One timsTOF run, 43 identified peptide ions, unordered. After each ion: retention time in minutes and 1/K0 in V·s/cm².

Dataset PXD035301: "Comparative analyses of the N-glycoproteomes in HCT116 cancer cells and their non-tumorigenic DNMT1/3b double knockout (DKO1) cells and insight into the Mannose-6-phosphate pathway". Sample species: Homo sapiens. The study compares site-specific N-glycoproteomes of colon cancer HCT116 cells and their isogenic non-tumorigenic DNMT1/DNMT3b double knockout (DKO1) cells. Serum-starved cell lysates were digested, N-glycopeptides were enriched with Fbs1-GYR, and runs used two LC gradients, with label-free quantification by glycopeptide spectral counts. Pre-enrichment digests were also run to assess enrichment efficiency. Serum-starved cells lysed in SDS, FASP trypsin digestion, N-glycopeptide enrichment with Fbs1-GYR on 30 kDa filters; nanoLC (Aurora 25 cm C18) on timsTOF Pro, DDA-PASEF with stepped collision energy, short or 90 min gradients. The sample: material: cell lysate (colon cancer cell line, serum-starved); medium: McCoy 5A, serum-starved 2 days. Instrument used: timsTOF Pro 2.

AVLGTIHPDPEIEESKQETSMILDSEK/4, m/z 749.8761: 34.9 min, 1/K0 1.028
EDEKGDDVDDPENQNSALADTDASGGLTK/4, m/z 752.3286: 23.8 min, 1/K0 0.975
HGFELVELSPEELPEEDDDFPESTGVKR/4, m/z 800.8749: 40.8 min, 1/K0 0.957
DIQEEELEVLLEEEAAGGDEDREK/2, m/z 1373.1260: 43.5 min, 1/K0 1.375
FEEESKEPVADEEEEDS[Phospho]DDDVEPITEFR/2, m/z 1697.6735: 35.4 min, 1/K0 1.446
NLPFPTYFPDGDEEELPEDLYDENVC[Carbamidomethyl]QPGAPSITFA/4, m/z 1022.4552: 52.0 min, 1/K0 1.106
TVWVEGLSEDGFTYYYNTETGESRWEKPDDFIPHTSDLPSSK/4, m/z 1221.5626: 44.9 min, 1/K0 1.130
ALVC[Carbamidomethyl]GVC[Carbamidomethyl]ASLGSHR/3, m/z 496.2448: 20.7 min, 1/K0 0.801
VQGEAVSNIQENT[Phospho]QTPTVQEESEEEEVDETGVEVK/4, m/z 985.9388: 34.0 min, 1/K0 1.104
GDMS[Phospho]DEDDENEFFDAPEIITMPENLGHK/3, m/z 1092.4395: 49.6 min, 1/K0 1.034
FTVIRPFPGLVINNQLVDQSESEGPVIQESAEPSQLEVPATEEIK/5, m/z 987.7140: 49.0 min, 1/K0 1.118
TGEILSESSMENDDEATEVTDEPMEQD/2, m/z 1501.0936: 37.5 min, 1/K0 1.369
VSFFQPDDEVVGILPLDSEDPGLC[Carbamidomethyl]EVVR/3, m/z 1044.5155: 50.8 min, 1/K0 1.053
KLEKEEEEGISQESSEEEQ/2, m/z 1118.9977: 13.5 min, 1/K0 1.180
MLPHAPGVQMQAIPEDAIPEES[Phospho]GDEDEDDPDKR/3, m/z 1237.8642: 36.1 min, 1/K0 1.121
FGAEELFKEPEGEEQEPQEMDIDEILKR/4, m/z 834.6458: 42.8 min, 1/K0 0.977
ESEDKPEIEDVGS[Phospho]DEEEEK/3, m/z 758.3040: 20.0 min, 1/K0 0.889
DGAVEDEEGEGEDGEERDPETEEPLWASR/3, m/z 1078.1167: 29.7 min, 1/K0 1.033
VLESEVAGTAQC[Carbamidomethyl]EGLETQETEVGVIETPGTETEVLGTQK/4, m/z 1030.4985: 41.2 min, 1/K0 1.141
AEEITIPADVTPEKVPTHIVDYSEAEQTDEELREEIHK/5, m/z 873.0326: 38.4 min, 1/K0 1.057
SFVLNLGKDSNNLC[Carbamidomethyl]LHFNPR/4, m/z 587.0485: 36.6 min, 1/K0 0.869
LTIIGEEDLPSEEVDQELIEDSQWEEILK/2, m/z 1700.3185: 51.0 min, 1/K0 1.433
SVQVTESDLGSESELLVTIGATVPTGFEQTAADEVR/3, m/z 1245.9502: 50.6 min, 1/K0 1.214
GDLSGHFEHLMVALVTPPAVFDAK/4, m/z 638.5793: 49.3 min, 1/K0 0.943
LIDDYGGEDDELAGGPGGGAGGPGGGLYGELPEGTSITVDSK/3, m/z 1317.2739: 43.5 min, 1/K0 1.161
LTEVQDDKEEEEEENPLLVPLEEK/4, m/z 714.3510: 36.9 min, 1/K0 0.969
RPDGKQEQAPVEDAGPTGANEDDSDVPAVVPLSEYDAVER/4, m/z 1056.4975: 35.5 min, 1/K0 0.991
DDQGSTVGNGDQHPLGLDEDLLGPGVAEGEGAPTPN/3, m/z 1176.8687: 45.1 min, 1/K0 1.114
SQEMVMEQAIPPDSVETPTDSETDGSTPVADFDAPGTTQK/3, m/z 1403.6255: 40.7 min, 1/K0 1.183
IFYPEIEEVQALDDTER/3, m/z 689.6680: 42.9 min, 1/K0 0.942
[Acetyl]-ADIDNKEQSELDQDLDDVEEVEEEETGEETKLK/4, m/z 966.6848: 45.8 min, 1/K0 1.161
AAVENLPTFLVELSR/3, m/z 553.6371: 49.1 min, 1/K0 0.812
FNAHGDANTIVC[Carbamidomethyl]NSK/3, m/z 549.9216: 14.0 min, 1/K0 0.771
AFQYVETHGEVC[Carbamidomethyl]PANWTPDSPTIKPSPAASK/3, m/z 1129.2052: 31.6 min, 1/K0 1.112
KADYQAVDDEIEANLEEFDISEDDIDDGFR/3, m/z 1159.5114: 49.4 min, 1/K0 1.115
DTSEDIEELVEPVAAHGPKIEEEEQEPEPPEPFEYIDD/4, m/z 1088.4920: 49.3 min, 1/K0 1.020
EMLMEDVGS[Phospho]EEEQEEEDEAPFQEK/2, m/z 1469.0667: 39.9 min, 1/K0 1.349
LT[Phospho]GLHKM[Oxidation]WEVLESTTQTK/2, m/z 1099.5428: 41.1 min, 1/K0 1.247
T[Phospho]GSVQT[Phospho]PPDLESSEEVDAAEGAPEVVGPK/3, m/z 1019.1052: 40.7 min, 1/K0 1.132
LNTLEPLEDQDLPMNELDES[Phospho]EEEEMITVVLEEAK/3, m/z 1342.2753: 52.8 min, 1/K0 1.210
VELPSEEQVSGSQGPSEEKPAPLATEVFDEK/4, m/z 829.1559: 35.7 min, 1/K0 1.077
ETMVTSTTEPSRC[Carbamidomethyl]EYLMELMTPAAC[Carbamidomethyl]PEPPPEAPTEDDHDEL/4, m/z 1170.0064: 45.2 min, 1/K0 1.037
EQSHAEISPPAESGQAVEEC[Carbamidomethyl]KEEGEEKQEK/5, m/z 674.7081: 15.3 min, 1/K0 0.953